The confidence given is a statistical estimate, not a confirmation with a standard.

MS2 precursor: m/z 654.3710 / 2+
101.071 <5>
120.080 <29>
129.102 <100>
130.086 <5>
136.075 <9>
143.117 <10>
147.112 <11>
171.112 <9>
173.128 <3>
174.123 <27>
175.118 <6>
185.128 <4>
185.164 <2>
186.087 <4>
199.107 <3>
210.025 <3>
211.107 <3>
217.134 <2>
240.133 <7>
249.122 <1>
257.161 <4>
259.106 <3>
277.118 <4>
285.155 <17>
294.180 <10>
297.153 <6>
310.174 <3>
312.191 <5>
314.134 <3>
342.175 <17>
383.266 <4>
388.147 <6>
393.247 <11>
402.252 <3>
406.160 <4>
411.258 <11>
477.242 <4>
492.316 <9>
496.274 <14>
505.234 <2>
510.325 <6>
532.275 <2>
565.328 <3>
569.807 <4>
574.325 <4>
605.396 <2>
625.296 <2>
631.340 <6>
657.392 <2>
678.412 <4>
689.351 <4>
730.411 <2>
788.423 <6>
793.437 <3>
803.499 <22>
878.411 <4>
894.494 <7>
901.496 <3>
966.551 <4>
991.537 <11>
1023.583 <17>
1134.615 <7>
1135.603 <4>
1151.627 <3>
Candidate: [Carbamidomethyl]-VQGYPTLVVFK
ID confidence: 75%
Other contenders: none close
Peak identities:
  147.112 y1
  294.180 y2
  393.247 y3
  492.316 y4
  605.396 y5
  803.499 y7
  402.252 y7^2
  1023.583 y9
  285.155 b2
  342.175 b3
  505.234 b4
  130.086 y1-17
  1134.615 y10-17
  129.102 a1
  257.161 a2
  477.242 a4
  171.112 internal PT-28
  186.087 internal QG
  199.107 internal PT
  312.191 internal PTL
  411.258 internal PTLV
  510.325 internal PTLVV
  657.392 internal PTLVVF
  101.071 imm Q
  120.080 imm F
  136.075 imm Y

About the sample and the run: The study's record names Dictyostelium discoideum and Salmonella enterica subsp. enterica serovar Typhimurium str. 14028S. Experimental condition: fraction: gel slice 5. Protease: trypsin. Instrument used: Q Exactive. Fragmentation used: HCD.